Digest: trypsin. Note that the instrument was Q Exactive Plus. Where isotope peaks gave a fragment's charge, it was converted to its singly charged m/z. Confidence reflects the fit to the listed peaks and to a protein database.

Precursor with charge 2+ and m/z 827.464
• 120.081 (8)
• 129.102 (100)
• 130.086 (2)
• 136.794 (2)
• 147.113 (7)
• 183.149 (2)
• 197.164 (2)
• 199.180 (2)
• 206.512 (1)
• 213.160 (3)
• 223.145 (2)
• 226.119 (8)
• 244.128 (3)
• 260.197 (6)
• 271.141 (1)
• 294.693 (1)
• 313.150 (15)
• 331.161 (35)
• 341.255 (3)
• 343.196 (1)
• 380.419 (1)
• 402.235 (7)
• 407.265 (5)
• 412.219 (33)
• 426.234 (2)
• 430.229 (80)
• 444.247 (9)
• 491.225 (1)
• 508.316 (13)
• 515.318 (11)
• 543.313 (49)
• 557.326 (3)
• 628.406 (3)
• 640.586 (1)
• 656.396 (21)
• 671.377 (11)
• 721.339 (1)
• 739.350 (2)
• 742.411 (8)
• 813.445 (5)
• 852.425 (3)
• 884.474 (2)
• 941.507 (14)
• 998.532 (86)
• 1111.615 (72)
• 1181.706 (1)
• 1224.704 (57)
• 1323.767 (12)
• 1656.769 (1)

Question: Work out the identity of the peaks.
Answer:
mz,ion
147.113,y1
260.197,y2
407.265,y3
508.316,y4
671.377,y5
742.411,y6
813.445,y7
941.507,y9
998.532,y10
1111.615,y11
1224.704,y12
1323.767,y13
331.161,b3
430.229,b4
543.313,b5
656.396,b6
129.102,y1-H2O
130.086,y1-NH3
313.150,b3-H2O
412.219,b4-H2O
402.235,a4
515.318,a5
628.406,a6
213.160,int VI
244.128,int DK
271.141,int GAAA
341.255,int KVI
343.196,int DKV
120.081,immonium F

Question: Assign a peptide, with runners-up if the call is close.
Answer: SDKVIIGGAAAYTFLK
Estimated confidence: very strong

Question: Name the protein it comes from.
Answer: Phosphoglycerate kinase (pgk, A0A060HG26), residues 219 to 234.

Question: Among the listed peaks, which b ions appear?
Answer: b3, b4, b5 and b6.

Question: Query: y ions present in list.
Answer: y1, y2, y3, y4, y5, y6, y7, y9, y10, y11, y12 and y13.